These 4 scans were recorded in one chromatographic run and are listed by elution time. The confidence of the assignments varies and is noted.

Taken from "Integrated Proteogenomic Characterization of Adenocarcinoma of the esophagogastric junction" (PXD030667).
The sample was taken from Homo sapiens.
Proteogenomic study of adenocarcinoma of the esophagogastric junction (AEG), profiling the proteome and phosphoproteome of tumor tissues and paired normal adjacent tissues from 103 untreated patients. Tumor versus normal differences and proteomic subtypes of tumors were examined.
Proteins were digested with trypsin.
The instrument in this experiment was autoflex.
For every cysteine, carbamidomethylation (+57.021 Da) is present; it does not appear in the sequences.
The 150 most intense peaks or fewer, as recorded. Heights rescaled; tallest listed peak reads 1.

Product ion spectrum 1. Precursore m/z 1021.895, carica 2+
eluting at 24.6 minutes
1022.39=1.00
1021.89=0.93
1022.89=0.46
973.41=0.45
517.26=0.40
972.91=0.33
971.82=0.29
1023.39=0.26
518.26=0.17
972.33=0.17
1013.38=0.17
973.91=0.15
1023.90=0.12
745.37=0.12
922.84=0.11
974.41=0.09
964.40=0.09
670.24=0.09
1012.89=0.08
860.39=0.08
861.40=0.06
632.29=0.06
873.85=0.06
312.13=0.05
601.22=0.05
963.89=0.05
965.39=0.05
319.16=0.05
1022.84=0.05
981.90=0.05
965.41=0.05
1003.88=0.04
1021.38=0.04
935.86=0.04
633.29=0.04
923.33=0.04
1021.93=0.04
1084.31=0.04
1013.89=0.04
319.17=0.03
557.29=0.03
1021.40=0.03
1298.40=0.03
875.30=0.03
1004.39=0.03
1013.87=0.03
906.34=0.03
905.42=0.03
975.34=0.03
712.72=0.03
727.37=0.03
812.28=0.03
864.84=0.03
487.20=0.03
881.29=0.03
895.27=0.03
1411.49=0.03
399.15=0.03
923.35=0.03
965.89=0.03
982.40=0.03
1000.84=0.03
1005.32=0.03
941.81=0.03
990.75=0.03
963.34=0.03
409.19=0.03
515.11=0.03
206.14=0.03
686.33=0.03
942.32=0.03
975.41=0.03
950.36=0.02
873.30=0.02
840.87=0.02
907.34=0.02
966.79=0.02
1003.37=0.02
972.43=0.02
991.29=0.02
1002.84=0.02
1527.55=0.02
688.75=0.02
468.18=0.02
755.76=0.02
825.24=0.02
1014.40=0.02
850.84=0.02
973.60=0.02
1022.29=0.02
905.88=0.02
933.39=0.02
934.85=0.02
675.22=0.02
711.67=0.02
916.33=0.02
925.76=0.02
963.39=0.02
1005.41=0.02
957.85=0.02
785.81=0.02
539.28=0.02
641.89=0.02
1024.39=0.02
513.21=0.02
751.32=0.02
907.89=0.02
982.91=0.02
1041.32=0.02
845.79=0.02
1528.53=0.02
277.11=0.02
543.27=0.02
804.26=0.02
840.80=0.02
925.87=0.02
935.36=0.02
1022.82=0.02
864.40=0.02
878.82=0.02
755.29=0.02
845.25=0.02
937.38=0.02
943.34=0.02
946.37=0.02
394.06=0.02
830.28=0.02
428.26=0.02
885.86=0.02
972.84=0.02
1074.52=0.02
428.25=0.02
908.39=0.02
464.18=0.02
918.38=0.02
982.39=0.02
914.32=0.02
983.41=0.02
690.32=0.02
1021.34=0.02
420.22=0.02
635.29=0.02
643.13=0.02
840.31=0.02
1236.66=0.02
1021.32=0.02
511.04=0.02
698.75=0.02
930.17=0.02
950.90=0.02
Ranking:
1) SSHSSDS[+79.9663]GGSDVDLDPTDGK (55%)
2) SSHSSDSGGS[+79.9663]DVDLDPTDGK (20%)
3) SSHSS[+79.9663]DSGGSDVDLDPTDGK (20%)
Peak labels, taking the likeliest candidate: 319.16 y3, 517.26 y5, 632.29 y6, 745.37 y7, 860.39 y8, 934.85 y18^2+, 312.13 b3, 399.15 b4, 601.22 b6, 825.24 b8, 1084.31 b11, 1298.40 b13, 1411.49 b14, 812.28 b16^2+, 727.37 y7-H2O, 885.86 y18-H3PO4^2+, 925.87 y18-H2O^2+, 468.18 b5-H2O, 670.24 b7-H3PO4, 972.91 precursor-H3PO4^2+, 1012.89 precursor-H2O^2+, 1013.38 precursor-NH3^2+, 1021.89 precursor^2+, 518.26 y5 isotope, 633.29 y6 isotope, 861.40 y8 isotope, 935.36 y18^2+ isotope, 973.41 precursor-H3PO4^2+ isotope, 973.91 precursor-H3PO4^2+ 2nd isotope, 974.41 precursor-H3PO4^2+ 3rd isotope, 1013.89 precursor-NH3^2+ isotope, 1014.40 precursor-NH3^2+ 2nd isotope, 1022.39 precursor^2+ isotope, 1022.89 precursor^2+ 2nd isotope, 1023.39 precursor^2+ 3rd isotope

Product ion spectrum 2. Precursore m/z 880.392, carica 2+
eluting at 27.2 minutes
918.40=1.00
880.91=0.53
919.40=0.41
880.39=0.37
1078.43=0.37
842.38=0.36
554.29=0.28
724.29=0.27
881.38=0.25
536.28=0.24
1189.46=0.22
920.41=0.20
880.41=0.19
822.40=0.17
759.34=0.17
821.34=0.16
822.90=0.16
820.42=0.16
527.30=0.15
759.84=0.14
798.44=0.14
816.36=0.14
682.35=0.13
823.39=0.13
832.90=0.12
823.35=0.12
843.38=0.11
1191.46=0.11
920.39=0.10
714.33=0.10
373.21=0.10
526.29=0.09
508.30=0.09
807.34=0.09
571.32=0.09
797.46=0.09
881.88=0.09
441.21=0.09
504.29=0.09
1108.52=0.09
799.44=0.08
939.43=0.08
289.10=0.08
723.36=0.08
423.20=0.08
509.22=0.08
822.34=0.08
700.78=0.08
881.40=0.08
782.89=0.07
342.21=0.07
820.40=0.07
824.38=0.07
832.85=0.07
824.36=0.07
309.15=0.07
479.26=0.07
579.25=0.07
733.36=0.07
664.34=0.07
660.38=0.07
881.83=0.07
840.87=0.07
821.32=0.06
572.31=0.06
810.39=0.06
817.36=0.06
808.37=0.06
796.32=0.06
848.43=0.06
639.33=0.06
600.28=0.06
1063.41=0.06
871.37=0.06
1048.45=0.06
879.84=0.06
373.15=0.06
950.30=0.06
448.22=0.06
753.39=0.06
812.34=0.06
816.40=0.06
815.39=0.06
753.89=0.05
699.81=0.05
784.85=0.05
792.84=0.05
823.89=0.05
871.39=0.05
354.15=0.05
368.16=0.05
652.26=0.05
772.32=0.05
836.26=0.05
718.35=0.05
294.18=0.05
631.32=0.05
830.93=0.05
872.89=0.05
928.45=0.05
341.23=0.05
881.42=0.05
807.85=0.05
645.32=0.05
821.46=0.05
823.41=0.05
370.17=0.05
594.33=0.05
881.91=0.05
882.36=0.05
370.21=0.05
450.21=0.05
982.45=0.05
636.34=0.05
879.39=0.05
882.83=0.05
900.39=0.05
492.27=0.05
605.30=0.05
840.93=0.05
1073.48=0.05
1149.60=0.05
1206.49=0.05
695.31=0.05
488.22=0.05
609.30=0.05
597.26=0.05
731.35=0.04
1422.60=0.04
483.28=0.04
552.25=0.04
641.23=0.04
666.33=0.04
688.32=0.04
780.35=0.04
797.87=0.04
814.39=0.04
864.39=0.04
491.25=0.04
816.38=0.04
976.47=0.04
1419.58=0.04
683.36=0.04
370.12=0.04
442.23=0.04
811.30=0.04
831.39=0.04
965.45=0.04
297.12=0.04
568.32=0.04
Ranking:
1) AGGGPTLQCPPPSS[+79.9663]PEK (85%)
2) AGGGPTLQCPPPS[+79.9663]SPEK (15%)
PTMs: phosphorylation on S14
Bonds covered: 9 of 16
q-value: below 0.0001
Peak labels, taking the likeliest candidate: 373.21 y3, 724.29 y6, 821.34 y7, 918.40 y8, 1078.43 y9, 1206.49 y10, 759.34 y13^2+, 816.36 y15^2+, 441.21 b6, 554.29 b7, 682.35 b8, 842.38 b9, 939.43 b10, 442.23 y4-H3PO4, 723.36 y7-H3PO4, 820.42 y8-H3PO4, 900.39 y8-H2O, 1108.52 y10-H3PO4, 1189.46 y10-NH3, 423.20 b6-H2O, 536.28 b7-H2O, 664.34 b8-H2O, 824.36 b9-H2O, 814.39 a9, 831.39 precursor-H3PO4^2+, 871.39 precursor-H2O^2+, 880.39 precursor^2+, 289.10 internal-QC, 600.28 internal-PTLQC, 683.36 b8 isotope, 759.84 y13^2+ isotope, 822.34 y7 isotope, 843.38 b9 isotope, 919.40 y8 isotope, 920.41 y8 2nd isotope

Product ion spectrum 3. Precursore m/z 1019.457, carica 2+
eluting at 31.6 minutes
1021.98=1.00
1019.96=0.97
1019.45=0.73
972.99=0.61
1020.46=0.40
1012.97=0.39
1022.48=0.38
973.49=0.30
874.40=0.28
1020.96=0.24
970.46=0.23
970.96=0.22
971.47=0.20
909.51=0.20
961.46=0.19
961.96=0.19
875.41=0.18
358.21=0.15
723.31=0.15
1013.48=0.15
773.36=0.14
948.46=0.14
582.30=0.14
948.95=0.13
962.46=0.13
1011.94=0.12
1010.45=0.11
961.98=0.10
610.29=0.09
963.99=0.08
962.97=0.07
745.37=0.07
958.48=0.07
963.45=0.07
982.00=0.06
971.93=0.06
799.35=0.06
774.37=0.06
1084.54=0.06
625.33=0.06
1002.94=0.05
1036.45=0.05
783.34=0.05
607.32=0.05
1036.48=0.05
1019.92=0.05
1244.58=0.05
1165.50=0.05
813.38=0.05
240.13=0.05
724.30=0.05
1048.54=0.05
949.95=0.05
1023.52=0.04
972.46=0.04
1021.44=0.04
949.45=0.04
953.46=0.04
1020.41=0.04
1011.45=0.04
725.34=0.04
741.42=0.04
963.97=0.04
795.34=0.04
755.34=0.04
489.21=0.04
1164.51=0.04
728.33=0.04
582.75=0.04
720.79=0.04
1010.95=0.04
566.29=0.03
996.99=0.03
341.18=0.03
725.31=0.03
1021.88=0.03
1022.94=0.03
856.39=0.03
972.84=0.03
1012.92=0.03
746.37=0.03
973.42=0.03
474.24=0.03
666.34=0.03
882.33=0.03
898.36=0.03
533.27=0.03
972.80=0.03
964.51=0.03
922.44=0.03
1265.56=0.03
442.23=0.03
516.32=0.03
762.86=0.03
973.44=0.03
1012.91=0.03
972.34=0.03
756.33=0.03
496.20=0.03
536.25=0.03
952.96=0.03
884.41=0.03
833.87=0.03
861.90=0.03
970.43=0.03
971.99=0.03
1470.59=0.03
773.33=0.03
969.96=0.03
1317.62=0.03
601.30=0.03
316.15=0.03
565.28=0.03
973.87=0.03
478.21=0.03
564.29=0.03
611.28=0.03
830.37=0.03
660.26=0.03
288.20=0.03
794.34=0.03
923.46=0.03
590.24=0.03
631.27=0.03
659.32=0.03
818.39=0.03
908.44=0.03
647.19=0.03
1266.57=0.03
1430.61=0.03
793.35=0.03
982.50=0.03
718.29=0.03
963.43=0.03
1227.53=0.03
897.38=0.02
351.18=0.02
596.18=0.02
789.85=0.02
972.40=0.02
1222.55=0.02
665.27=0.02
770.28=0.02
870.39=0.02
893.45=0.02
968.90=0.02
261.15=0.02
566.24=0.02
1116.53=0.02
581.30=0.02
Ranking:
1) LSGNTHYTPLCAPTS[+79.9663]PNK (90%)
2) LSGNTHYTPLCAPT[+79.9663]SPNK (5%)
PTMs: phosphorylation on S15
Bonds covered: 9 of 17
Peak labels, taking the likeliest candidate: 358.21 y3, 723.31 y6, 794.34 y7, 1164.51 y10, 1265.56 y11, 783.34 y13^2+, 833.87 y14^2+, 610.29 b6, 773.36 b7, 874.40 b8, 1084.54 b10, 1244.58 b11, 341.18 y3-NH3, 625.33 y6-H3PO4, 240.13 b3-H2O, 755.34 b7-H2O, 756.33 b7-NH3, 856.39 b8-H2O, 953.46 b9-H2O, 1227.53 b11-NH3, 582.30 a6, 745.37 a7, 970.46 precursor-H3PO4^2+, 1010.45 precursor-H2O^2+, 1019.45 precursor^2+, 746.37 a7 isotope, 774.37 b7 isotope, 875.41 b8 isotope, 970.96 precursor-H3PO4^2+ isotope, 971.47 precursor-H3PO4^2+ 2nd isotope, 1010.95 precursor-H2O^2+ isotope, 1011.45 precursor-H2O^2+ 2nd isotope, 1019.96 precursor^2+ isotope, 1020.46 precursor^2+ 2nd isotope, 1020.96 precursor^2+ 3rd isotope, 1165.50 y10 isotope, 1266.57 y11 isotope

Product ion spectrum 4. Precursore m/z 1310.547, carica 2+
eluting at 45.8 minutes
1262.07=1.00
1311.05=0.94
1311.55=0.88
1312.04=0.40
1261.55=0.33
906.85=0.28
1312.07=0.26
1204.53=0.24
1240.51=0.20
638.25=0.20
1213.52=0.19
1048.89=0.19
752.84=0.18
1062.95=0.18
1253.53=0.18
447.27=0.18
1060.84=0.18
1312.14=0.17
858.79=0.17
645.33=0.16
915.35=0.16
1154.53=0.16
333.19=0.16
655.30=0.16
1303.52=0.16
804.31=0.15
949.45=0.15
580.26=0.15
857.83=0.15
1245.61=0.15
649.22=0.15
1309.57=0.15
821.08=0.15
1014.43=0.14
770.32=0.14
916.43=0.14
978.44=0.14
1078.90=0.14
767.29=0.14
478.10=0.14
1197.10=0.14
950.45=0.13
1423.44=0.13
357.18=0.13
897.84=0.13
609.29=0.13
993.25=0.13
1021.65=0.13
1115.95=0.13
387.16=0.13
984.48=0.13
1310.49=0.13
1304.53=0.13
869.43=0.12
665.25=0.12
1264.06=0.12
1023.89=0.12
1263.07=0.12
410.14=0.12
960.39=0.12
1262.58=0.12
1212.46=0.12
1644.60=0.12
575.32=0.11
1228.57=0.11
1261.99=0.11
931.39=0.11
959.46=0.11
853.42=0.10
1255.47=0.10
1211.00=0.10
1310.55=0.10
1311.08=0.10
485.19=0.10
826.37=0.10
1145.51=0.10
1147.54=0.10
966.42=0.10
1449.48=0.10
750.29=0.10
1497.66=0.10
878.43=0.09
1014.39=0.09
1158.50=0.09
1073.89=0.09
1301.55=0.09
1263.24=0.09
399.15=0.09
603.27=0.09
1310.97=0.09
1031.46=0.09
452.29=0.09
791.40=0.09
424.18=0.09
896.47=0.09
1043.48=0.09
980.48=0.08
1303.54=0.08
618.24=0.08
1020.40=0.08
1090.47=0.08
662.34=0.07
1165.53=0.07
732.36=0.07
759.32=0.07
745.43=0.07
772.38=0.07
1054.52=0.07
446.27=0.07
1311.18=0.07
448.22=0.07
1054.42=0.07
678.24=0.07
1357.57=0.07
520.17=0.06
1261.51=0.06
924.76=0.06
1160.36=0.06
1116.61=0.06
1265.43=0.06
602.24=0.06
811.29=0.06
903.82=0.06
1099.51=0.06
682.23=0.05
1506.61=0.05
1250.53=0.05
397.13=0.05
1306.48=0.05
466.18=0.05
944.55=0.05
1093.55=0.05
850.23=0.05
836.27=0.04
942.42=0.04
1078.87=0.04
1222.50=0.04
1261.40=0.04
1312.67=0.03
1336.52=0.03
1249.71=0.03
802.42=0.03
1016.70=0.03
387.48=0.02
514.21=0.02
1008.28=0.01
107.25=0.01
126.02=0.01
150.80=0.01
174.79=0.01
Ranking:
1) S[+79.9663]EDSLLRNSDEEESASESELWK (75%)
2) SEDSLLRNS[+79.9663]DEEESASESELWK (10%)
3) SEDS[+79.9663]LLRNSDEEESASESELWK (5%)
Peak labels, taking the likeliest candidate: 333.19 y2, 446.27 y3, 575.32 y4, 662.34 y5, 791.40 y6, 878.43 y7, 949.45 y8, 1165.53 y10, 915.35 b16^2+, 645.33 y5-NH3, 1147.54 y10-H2O, 514.21 b5-H3PO4, 984.48 b9-H3PO4, 1099.51 b10-H3PO4, 1357.57 b12-H3PO4, 906.85 b16-NH3^2+, 1014.39 b18-H2O^2+, 1078.90 b19-H2O^2+, 1261.55 precursor-H3PO4^2+, 1301.55 precursor-H2O^2+, 1310.55 precursor^2+, 950.45 y8 isotope